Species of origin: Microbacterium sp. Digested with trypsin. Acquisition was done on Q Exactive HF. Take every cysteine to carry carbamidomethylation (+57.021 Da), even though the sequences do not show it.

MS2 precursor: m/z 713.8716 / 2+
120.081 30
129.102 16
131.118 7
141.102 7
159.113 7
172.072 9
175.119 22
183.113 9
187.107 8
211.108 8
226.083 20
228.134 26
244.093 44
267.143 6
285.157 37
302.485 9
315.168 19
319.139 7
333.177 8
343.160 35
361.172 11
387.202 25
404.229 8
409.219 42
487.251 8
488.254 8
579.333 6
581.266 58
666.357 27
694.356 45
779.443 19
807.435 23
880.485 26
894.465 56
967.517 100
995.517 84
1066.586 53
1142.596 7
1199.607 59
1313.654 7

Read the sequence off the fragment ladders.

Charge 2+ and m/z 713.8716 put the neutral mass of the precursor at 1425.729 Da.

y series, read from the C-terminus, starting from water plus a proton (19.018):
y1 175.119: +156.101 = R
y3 409.219: +234.100 = a gap consistent with A + Y, or F + S, or H + P
y5 581.266: +172.047 = a gap consistent with D + G
y6 694.356: +113.090 = L/I
y7 807.435: +113.079 = L/I
y8 894.465: +87.030 = S
y9 995.517: +101.052 = T
y10 1142.596: +147.079 = F
y11 1199.607: +57.011 = G
y12 1313.654: +114.047 = N
From the last y ion to the whole peptide (MH+): 113.08 = L/I

Beginning at a proton (1.007), read the b ions from the N-terminus:
b2 228.134: +227.127 = a gap consistent with A + R, or L/I + N, or Q + V
b3 285.157: +57.023 = G

Sequence with mass gaps: LNGFTSLL<172.047><234.100>R. I and L are not distinguished.

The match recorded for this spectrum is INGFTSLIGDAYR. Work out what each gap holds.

The gap of 172.047 is GD, calculated 172.048.
The gap of 234.100 is AY, calculated 234.100.
Calculated mass 1425.725 Da; observed 1425.729 Da.

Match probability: 0.99
What each peak is:
120.08 immonium F
172.07 int. NG
175.12 y1
211.11 b2-NH3
228.13 b2
244.09 int. GDA
267.14 b3-H2O
285.16 b3
319.14 int. NGF
404.23 y7++
409.22 y3
581.27 y5
694.36 y6
807.44 y7
894.47 y8
995.52 y9
1142.60 y10
1199.61 y11
1313.65 y12